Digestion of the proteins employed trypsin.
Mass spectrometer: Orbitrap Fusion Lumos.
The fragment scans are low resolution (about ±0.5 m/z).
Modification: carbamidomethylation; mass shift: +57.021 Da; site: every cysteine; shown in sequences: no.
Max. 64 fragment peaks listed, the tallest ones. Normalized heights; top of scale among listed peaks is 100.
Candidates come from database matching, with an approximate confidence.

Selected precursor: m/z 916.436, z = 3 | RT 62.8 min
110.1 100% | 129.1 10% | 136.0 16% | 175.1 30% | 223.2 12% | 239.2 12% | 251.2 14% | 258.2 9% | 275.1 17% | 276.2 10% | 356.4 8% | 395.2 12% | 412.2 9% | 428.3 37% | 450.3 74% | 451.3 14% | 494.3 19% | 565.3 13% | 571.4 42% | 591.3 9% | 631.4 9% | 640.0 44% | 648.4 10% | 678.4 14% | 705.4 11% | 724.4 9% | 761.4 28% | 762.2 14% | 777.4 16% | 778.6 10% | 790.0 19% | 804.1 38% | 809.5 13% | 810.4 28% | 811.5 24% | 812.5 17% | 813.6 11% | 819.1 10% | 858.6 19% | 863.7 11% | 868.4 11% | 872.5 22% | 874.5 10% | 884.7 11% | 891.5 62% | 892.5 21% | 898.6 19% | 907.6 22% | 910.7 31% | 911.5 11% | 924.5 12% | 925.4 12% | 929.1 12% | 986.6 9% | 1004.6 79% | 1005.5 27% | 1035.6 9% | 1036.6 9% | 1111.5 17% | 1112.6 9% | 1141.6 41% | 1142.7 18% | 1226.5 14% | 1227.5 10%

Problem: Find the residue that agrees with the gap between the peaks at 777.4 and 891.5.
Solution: The observed gap, 114.1, agrees with the residue mass of asparagine (N), 114.0.

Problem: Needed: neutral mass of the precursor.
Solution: It is 2746.286 Da, since (m/z − 1.00728) × 3 gives that value.

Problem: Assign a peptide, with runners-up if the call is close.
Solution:
  VRGDYGGYQDDSGVHHLNVLDFQR, 0.99

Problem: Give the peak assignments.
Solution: immonium H = 110.1, immonium Y = 136.0, y1 = 175.1, b4 = 428.3, y3 = 450.3, y3 isotope = 451.3, y4 = 565.3, y9++ = 571.4, b5 = 591.3, y10++ = 640.0, b6 or b12-H2O++ = 648.4, y5 = 678.4, b7 = 705.4, y13++ = 761.4, y6 = 777.4, y6 isotope = 778.6, b15++ = 804.1, y14++ = 819.1, b8 = 868.4, b16++ = 872.5, y7-NH3 = 874.5, y7 = 891.5, y7 isotope = 892.5, precursor-H2O+++ = 910.7, b17++ = 929.1, y8 = 1004.6, y8 isotope = 1005.5, b19++ = 1035.6, b10 = 1111.5, b10 isotope = 1112.6, y9 = 1141.6, y9 isotope = 1142.7, b11 = 1226.5, b11 isotope = 1227.5

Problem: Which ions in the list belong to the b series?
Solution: b4, b5, b7, b8, b10, b11, b15, b16, b17 and b19.